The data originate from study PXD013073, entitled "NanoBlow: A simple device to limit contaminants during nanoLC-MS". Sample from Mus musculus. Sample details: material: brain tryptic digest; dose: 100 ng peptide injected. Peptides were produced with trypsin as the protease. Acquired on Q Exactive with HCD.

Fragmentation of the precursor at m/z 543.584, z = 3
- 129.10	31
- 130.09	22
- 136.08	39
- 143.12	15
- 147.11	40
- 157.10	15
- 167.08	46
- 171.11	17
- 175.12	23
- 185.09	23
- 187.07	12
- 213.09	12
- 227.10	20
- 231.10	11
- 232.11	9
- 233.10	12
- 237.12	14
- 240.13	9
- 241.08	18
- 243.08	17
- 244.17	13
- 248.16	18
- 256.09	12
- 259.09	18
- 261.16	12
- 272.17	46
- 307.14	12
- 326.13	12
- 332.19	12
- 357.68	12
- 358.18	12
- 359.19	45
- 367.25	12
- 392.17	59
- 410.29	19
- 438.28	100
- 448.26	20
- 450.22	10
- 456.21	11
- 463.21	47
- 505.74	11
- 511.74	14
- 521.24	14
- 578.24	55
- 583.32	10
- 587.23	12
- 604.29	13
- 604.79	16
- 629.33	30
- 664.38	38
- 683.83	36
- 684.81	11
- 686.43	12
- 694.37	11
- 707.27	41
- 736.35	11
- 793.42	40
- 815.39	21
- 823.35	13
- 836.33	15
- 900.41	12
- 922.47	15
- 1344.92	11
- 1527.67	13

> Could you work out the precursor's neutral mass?
Evaluating 3 × (m/z − 1.00728) gives 1627.730 Da.

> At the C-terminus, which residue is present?
That is arginine (R).

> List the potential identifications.
RPLAPEEEEDAGC(+57.02)R
Confidence: 99%

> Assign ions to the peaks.
- 175.12: y1
- 392.17: y3
- 463.21: y4
- 232.11: y4^2
- 578.24: y5
- 707.27: y6
- 836.33: y7
- 367.25: b3
- 438.28: b4
- 664.38: b6
- 793.42: b7
- 922.47: b8
- 587.23: y10-H2O^2
- 410.29: a4

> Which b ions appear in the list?
b3, b4, b6, b7 and b8.

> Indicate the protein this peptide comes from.
Protein FAM131B (Fam131b, Q3TY60), residues 278 to 291.